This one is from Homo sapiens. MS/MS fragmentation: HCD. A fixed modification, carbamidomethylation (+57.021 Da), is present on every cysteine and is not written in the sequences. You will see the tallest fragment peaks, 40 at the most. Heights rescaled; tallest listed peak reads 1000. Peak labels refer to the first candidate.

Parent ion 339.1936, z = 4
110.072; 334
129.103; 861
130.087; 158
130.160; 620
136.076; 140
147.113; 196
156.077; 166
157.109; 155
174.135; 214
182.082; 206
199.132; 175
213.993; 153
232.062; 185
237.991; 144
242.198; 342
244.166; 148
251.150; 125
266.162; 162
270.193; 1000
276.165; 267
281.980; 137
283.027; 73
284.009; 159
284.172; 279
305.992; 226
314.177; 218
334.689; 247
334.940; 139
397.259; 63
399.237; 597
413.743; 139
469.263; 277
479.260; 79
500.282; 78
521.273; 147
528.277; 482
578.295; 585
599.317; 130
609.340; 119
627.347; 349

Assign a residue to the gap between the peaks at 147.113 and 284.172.
gap=137.059; residue=histidine (H); residue mass=137.059

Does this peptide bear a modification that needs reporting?
No, nothing to report.

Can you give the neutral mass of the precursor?
With 1.00728 as the proton mass, (m/z − 1.00728) × 4 = 1352.745 Da.

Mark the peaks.
110.072: Imm-H
129.103: y1-H2O
130.087: y1-NH3
147.113: y1
199.132: y3^2
242.198: a2
251.150: int(LH)
266.162: y2-H2O
270.193: b2
276.165: y7^3
284.172: y2
314.177: y5^2
334.689: prec-H2O^4
334.940: prec-NH3^4
397.259: y3
399.237: b3
413.743: y7^2
469.263: y8-H2O^2
500.282: a4
528.277: b4
599.317: b5
609.340: y5-H2O
627.347: y5

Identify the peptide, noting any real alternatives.
1. RLEEAKTELHK: almost certain, 99%